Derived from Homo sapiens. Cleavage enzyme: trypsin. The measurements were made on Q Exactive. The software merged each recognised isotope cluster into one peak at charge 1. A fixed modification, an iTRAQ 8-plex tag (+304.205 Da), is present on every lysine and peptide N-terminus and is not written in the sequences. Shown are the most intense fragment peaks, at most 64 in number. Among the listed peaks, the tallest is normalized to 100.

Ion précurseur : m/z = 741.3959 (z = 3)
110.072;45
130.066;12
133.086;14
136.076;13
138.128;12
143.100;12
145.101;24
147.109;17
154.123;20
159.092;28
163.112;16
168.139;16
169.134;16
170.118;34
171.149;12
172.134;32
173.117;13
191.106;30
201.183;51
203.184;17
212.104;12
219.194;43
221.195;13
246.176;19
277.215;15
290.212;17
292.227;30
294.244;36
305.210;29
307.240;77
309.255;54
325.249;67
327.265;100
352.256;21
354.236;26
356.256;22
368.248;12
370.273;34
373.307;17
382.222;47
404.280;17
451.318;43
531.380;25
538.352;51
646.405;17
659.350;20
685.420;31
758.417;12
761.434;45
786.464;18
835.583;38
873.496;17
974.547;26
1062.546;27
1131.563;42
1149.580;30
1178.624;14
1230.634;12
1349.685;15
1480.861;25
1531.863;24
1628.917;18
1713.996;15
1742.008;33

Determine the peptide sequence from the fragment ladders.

With m/z 741.3959 and charge 3+, the precursor has a neutral mass of 2221.166 Da.

Series: y; read from: C-terminus; start: water plus a proton (19.018):
y1 451.318: +432.300 = K(+304.21)
y2 538.352: +87.034 = S
y3 685.420: +147.068 = F
y4 786.464: +101.044 = T
y5 873.496: +87.032 = S
y6 974.547: +101.051 = T
Going from the last y ion to the whole peptide (MH+): 1247.63 = residues left unassigned

b ions read from the N-terminal end; the starting point is a proton (1.007):
b2 531.380: +530.373 = a mass that would fit L/I + L/I, after taking off the terminal +304.21
b3 646.405: +115.025 = D
b4 761.434: +115.029 = a mass that would fit D
b6 1062.546: +301.112 = possibly D + W
b7 1149.580: +87.034 = S
b9 1349.685: +200.105 = possibly L/I + S, or T + V

The complement of y 974.547 lies 99.05 from b 1149.580: V

These singly charged ions give only part of the sequence: {530.373}D{115.029}{301.112}SVTSTFSK.

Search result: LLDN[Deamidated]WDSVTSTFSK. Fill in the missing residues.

Gap 530.373 -> [iTRAQ8plex]-LL (530.373)
Gap 115.029 -> N[Deamidated] (115.027)
Gap 301.112 -> WD (301.106)
Its calculated mass is 2221.173 Da, and the precursor gives 2221.166.

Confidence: confident
Labelled peaks:
mz,ion
159.092,immonium W
305.210,intact tag
451.318,y1
531.380,b2
538.352,y2
646.405,b3
685.420,y3
761.434,b4
786.464,y4
873.496,y5
974.547,y6
1062.546,b6
1131.563,b7-H2O
1149.580,b7
1230.634,b8-H2O
1349.685,b9